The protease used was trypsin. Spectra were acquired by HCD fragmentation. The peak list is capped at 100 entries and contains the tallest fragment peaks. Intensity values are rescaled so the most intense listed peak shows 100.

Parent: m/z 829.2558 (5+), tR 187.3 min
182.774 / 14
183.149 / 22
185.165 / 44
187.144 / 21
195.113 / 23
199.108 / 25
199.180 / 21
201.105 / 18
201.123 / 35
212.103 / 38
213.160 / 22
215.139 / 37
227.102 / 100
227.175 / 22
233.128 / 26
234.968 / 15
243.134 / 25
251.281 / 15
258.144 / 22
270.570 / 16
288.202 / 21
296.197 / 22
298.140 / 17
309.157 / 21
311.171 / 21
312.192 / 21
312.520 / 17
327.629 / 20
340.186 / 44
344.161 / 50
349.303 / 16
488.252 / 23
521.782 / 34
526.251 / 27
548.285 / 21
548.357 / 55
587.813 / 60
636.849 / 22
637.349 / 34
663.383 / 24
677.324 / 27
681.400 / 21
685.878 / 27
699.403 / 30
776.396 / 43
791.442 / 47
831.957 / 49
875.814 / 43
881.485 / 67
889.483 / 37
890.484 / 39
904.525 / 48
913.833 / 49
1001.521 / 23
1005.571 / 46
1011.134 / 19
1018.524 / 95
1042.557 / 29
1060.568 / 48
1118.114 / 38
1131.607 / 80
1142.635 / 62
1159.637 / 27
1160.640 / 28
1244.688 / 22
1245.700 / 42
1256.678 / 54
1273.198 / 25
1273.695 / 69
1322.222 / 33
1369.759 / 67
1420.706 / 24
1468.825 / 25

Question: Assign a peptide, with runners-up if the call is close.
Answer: {"VLKEGATPYTVLMPPPNVTGSLTLGHVLNHTLQDIFIR": "very high"}

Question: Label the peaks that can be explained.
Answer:
m/z 185.165: a2
m/z 213.160: b2
m/z 258.144: internal VTG
m/z 288.202: y2
m/z 309.157: internal PPN
m/z 311.171: internal PNV
m/z 521.782: b10-H2O++
m/z 548.357: y4
m/z 663.383: y5
m/z 681.400: b7-H2O
m/z 699.403: b7
m/z 791.442: y6
m/z 831.957: y14++
m/z 881.485: y24+++
m/z 904.525: y7
m/z 913.833: y25+++
m/z 1005.571: y8
m/z 1042.557: b10-H2O
m/z 1060.568: b10
m/z 1118.114: y20++
m/z 1142.635: y9
m/z 1159.637: b11
m/z 1160.640: b33+++
m/z 1256.678: y10
m/z 1273.198: y23++
m/z 1273.695: y23++ isotope
m/z 1369.759: y11
m/z 1468.825: y12

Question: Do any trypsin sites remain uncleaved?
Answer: Number missed: 1, directly after K3.